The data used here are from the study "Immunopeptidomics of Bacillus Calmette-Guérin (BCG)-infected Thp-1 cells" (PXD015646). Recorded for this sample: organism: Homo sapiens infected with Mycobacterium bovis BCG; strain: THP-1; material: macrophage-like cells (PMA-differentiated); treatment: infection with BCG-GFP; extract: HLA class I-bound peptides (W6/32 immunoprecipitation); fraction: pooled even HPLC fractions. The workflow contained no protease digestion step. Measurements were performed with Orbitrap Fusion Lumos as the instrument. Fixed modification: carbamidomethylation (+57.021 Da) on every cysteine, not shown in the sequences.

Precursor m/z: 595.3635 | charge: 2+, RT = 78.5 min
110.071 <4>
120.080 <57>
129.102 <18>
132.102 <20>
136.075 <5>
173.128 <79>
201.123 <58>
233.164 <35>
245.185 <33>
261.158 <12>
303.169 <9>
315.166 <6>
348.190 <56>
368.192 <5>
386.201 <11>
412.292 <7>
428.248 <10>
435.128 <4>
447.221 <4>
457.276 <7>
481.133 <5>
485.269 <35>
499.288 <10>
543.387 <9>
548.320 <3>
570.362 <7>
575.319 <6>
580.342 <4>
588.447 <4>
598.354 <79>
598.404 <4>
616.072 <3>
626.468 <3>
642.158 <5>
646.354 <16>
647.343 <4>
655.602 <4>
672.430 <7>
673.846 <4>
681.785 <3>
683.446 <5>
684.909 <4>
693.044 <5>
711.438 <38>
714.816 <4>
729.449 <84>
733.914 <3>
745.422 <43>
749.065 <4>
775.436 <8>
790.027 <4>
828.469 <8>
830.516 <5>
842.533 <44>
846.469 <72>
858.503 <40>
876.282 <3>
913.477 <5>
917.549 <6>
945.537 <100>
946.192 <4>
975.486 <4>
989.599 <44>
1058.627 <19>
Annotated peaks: 120.080 = immonium F, 132.102 = y1, 173.128 = a2, 201.123 = b2, 233.164 = internal LF-28, 245.185 = y2, 261.158 = internal LF, 315.166 = internal GEK, 348.190 = b3, 386.201 = internal GEKA, 412.292 = internal KAVL, 428.248 = internal IGEK, 447.221 = internal FIGE, 543.387 = y5, 647.343 = b6, 672.430 = y6, 711.438 = y7-18, 729.449 = y7, 775.436 = b7, 828.469 = b8-18, 842.533 = y8, 846.469 = b8, 917.549 = a9, 945.537 = b9, 989.599 = y9, 1058.627 = b10
Ranking:
* SLFIGEKAVLL 99%
Mass error: +0.5 ppm
Explained intensity: 69%
Bonds covered: 9 of 10
Observed mass: 1188.712 Da